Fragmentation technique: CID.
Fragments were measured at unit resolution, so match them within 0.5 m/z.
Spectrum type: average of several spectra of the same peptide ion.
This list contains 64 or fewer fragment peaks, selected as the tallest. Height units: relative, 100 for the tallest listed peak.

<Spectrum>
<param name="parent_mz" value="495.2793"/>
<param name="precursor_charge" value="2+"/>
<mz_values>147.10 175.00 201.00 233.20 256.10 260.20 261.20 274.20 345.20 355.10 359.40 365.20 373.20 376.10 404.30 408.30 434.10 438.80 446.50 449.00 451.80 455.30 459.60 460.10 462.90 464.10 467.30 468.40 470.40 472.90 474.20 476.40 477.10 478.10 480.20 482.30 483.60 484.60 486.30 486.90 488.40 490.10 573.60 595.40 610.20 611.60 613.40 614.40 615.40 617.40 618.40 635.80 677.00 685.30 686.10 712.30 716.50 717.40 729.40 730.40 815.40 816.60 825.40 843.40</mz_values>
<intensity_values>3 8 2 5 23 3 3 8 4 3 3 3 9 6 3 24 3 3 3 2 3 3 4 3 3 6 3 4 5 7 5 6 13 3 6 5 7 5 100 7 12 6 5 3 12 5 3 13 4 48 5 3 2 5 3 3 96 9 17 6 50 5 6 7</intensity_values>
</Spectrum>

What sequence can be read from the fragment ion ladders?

The precursor has m/z 495.2793 and charge 2+, which gives a neutral mass of 988.544 Da.

From the C-terminus, the y series, with water plus one proton (19.018) as its origin:
y2 260.20: +241.18 = a gap, perhaps K/Q + L/I
y4 488.40: +228.20 = a gap, perhaps D + L/I, or E + V, or M + P, or N + N
y5 617.40: +129.00 = E
y6 716.50: +99.10 = V
y7 815.40: +98.90 = V
From: last y ion; to: whole peptide (MH+); difference: 174.15 = a gap, perhaps A + C, or S + S

b series read N-terminus first; origin at a proton (1.007):
b 274.20: +273.19 = a gap, perhaps S + W
b 373.20: +99.00 = V
b 730.40: +357.20 = a gap (residues unknown)
b 843.40: +113.00 = L/I
Remainder from the last b ion to MH+ minus water: 128.14 = K/Q

Together the steps give [174.15 Da]VVE[228.20 Da]L(K/Q), with each open stretch written as its mass. I and L are not distinguished.

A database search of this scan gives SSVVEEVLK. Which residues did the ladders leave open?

174.15: SS, 174.064 by calculation
228.20: EV, 228.111 by calculation
Its calculated mass is 988.544 Da, and the precursor gives 988.544.

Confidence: 99%
Peak assignments:
| m/z | ion |
|---|---|
| 260.20 | y2 |
| 488.40 | y4 |
| 617.40 | y5 |
| 716.50 | y6 |
| 815.40 | y7 |
| 408.30 | y7++ |
| 274.20 | b3 |
| 373.20 | b4 |
| 730.40 | b7 |
| 843.40 | b8 |
| 470.40 | y4-H2O |
| 256.10 | b3-H2O |
| 613.40 | b6-H2O |
| 712.30 | b7-H2O |
| 825.40 | b8-H2O |
| 345.20 | a4 |
| 486.30 | precursor-H2O++ |
| 618.40 | y5 M+1 |
| 717.40 | y6 M+1 |
| 816.60 | y7 M+1 |